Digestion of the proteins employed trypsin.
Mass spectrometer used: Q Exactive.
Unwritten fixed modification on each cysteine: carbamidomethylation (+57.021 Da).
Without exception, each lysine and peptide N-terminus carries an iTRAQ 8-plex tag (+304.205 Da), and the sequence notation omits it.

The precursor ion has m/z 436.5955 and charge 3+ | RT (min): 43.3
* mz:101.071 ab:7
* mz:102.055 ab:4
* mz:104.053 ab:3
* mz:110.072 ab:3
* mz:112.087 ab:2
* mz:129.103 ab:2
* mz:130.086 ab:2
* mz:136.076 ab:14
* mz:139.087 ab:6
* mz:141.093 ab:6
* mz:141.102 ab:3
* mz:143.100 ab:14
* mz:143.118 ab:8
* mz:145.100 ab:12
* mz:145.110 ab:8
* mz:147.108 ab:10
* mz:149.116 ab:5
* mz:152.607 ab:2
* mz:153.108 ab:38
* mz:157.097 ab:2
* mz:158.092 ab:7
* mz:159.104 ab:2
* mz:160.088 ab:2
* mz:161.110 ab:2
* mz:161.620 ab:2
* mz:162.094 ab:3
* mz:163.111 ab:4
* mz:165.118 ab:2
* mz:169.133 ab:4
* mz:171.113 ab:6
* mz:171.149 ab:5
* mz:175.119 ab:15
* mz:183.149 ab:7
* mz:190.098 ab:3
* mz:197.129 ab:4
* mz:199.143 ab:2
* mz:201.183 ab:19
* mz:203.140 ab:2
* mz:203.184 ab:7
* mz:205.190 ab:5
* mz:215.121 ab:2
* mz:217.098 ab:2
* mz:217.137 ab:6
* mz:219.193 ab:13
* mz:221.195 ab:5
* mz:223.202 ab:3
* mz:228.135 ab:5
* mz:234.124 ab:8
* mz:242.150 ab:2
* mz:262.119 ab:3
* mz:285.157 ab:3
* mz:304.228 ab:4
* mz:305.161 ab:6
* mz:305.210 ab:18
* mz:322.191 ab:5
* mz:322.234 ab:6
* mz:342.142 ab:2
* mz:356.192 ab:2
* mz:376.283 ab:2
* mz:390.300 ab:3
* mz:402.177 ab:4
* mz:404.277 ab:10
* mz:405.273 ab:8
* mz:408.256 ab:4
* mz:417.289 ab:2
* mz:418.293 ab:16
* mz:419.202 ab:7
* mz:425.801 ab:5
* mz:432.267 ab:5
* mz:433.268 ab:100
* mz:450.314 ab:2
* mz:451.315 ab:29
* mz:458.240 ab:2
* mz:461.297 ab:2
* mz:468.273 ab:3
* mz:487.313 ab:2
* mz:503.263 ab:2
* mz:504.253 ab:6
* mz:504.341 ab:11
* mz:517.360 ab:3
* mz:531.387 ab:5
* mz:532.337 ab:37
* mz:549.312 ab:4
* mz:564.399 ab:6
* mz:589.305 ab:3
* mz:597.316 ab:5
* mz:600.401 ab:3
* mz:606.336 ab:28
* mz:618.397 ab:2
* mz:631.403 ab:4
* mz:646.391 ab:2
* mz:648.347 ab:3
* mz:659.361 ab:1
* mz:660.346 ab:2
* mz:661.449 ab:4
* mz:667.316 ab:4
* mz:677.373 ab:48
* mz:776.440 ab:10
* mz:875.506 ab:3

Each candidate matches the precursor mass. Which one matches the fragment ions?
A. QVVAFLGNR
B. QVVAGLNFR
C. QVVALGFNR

Answer: B
How many b and y ions does each candidate match? 8 for A, 10 for B and 8 for C.

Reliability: 0.99
Peak assignments:
175.119	y1
322.191	y2
549.312	y4
606.336	y5
677.373	y6
776.440	y7
875.506	y8
433.268	b1
532.337	b2
631.403	b3
158.092	y1-17
305.161	y2-17
419.202	y3-17
589.305	y5-17
660.346	y6-17
405.273	a1
504.341	a2
228.135	internal-VAG
242.150	internal-AGL
285.157	internal-GLN
356.192	internal-AGLN
101.071	imm. Q
112.087	imm. R-17
305.210	tag ion